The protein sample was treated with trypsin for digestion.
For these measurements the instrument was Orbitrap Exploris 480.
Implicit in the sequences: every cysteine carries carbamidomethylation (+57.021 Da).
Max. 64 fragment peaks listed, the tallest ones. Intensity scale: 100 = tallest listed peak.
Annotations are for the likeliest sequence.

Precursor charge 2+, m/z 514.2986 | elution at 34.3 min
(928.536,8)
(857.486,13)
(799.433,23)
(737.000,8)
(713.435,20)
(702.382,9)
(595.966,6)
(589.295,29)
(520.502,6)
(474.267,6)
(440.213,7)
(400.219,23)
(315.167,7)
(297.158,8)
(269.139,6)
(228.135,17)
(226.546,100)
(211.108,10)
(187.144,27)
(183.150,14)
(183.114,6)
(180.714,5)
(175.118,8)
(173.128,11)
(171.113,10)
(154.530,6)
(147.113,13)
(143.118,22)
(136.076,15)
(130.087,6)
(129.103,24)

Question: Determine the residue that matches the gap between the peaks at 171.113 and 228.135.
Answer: Subtraction gives 57.022, which matches the residue mass of glycine (G) (57.021).

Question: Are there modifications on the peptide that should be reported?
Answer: No, none to report.

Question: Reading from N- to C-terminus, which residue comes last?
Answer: Arginine [R].

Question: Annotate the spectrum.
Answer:
m/z 175.118: y1+
m/z 713.435: y6+
m/z 857.486: y8+
m/z 928.536: y9+
m/z 171.113: b2+
m/z 228.135: b3+
m/z 315.167: b4+
m/z 297.158: b4-H2O+
m/z 143.118: a2+

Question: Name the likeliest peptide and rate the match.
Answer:
  VAGSPTINLR (confidence 99%)

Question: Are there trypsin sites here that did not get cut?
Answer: There are none.

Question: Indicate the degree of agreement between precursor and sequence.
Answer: The theoretical m/z is 514.2984, which gives an error of +0.4 ppm.